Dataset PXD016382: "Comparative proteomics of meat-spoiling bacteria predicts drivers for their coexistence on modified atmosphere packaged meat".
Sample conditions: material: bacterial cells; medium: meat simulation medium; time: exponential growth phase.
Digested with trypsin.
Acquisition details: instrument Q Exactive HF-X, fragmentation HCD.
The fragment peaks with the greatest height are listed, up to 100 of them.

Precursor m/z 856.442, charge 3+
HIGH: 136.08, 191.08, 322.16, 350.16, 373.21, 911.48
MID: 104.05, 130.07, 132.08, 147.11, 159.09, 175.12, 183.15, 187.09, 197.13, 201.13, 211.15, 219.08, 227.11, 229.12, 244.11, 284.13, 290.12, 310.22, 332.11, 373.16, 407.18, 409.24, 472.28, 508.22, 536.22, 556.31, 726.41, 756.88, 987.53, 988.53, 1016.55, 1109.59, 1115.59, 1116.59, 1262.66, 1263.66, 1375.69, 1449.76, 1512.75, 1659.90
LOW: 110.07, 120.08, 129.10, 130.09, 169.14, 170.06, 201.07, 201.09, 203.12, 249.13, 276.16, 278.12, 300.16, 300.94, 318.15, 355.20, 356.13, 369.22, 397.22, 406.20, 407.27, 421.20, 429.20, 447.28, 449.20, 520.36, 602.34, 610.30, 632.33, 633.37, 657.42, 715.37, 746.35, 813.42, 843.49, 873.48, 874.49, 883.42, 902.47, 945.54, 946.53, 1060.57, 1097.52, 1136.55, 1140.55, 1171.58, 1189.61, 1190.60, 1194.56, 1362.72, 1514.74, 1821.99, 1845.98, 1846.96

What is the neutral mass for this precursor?
Evaluating 3 × (m/z − 1.00728) gives 2566.304 Da.

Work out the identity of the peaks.
y1 +K	147.11
y3 +PE	373.21
y4 +V	472.28
y9	945.54
y10 +D	1060.57
y11 +E	1189.61
y12 +W	1375.69
y13 +H	1512.75
y13(2+)	756.88
y14(2+) +I	813.42
y16(2+) +PV	911.48
y18(2+) +PI	1016.55
y20(2+) +GE	1109.59
b2 +YW	350.16
b3 +G	407.18
b4 +E	536.22
b6 +PI	746.35
y1-H2O	129.10
y1-NH3	130.09
y2-NH3(2+)	130.07
y3-H2O	355.20
y11-H2O	1171.58
y16-H2O(2+)	902.47
a2	322.16
a4	508.22
int PV-CO	169.14
int PI-CO	183.15
int PV	197.13
int PI	211.15
int EP	227.11
int WG	244.11
int GEP	284.13
int IPV	310.22
int WGE	373.16
int GEPI	397.22
int PIPV	407.27
int PVIH	447.28
int PIPVI	520.36
int PIPVIH	657.42
immonium H	110.07
immonium Y	136.08
immonium W	159.09

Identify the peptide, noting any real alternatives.
YWGEPIPVIHWEDGTTTLVPEK (prob. 99%)

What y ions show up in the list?
y1, y3, y4, y9, y10, y11, y12, y13, y14, y16, y18 and y20.